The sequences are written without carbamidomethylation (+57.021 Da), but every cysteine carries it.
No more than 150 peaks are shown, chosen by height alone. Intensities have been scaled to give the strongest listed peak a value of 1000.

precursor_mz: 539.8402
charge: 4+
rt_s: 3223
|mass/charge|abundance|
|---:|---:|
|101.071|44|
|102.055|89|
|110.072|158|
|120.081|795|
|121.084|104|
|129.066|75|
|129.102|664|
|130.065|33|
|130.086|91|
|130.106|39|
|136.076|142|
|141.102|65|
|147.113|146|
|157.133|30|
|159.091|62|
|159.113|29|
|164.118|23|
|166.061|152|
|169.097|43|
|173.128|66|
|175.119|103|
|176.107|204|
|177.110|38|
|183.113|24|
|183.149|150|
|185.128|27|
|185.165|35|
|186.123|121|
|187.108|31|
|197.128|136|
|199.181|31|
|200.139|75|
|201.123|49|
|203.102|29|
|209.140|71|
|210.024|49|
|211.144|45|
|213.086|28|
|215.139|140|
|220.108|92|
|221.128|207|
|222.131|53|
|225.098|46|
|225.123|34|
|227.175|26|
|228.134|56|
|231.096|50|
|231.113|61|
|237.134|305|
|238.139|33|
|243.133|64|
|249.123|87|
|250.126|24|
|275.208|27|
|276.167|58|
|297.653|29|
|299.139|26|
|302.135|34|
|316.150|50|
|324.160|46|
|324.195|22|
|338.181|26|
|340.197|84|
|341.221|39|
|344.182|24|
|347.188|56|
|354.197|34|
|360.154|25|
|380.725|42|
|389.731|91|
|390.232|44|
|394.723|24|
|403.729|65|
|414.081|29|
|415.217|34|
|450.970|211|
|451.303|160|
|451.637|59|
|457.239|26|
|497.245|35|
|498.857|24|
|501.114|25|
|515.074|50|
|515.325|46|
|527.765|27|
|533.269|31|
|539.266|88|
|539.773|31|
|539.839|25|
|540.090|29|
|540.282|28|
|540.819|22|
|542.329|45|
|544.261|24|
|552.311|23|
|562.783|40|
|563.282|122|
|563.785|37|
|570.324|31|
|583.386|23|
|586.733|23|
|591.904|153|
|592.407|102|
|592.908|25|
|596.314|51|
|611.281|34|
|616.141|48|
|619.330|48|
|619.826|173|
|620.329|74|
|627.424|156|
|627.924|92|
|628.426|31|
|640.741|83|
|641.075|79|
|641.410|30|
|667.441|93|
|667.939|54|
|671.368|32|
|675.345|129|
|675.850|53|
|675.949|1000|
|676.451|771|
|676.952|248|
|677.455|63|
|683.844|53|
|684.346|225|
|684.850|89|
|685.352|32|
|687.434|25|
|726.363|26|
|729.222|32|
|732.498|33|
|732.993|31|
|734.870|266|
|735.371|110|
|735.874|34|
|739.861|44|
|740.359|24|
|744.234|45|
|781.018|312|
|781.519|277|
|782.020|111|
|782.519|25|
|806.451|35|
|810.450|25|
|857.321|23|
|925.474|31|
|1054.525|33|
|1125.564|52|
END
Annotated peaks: 175.119 [y_1 +R], 498.857 [y_8^2], 591.904 [y_10^2 +SV], 627.424 [y_11^2 +A], 675.949 [y_12^2 +P], 450.970 [y_12^3], 732.498 [y_13^2 +I], 781.018 [y_14^2 +P], 640.741 [y_18^3], 515.074 [y_19^4 +H], 237.134 [b_2 +VH], 596.314 [b_6], 347.188 [b_7^2 +P], 806.451 [b_8 +I], 403.729 [b_8^2], 583.386 [y_10-17^2], 667.441 [y_12-17^2], 338.181 [b_7-18^2], 394.723 [b_8-18^2], 209.140 [a_2], 539.839 [prec^4], 110.072 [H immonium], 238.139 [b_2 M+1], 451.303 [y_12^3 M+1], 451.637 [y_12^3 M+2], 515.325 [y_19^4 M+1], 540.090 [prec^4 M+1], 592.407 [y_10^2 M+1], 592.908 [y_10^2 M+2], 627.924 [y_11^2 M+1], 628.426 [y_11^2 M+2], 641.075 [y_18^3 M+1], 641.410 [y_18^3 M+2], 667.939 [y_12-17^2 M+1], 676.451 [y_12^2 M+1], 676.952 [y_12^2 M+2], 677.455 [y_12^2 M+3], 781.519 [y_14^2 M+1], 782.020 [y_14^2 M+2], 782.519 [y_14^2 M+3]
Best hit: VHSSGKPIPASVVLKRVLLR
Confidence: probable, 90%
Elemental formula: C98H174N30O24; Theoretical neutral mass: 2155.3317 Da; Mass error: -0.0 ppm; Explained intensity: 40%; Protein: A-kinase anchor protein 4 (AKAP4, Q5JQC9); Protein's organism: Homo sapiens; Order not shown by the fragments: S3-K6, S11-V12, V13-L19

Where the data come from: Sample origin: Homo sapiens. Sample details: material: ejaculated spermatozoa. Digestion enzyme: trypsin. Fragmentation | HCD.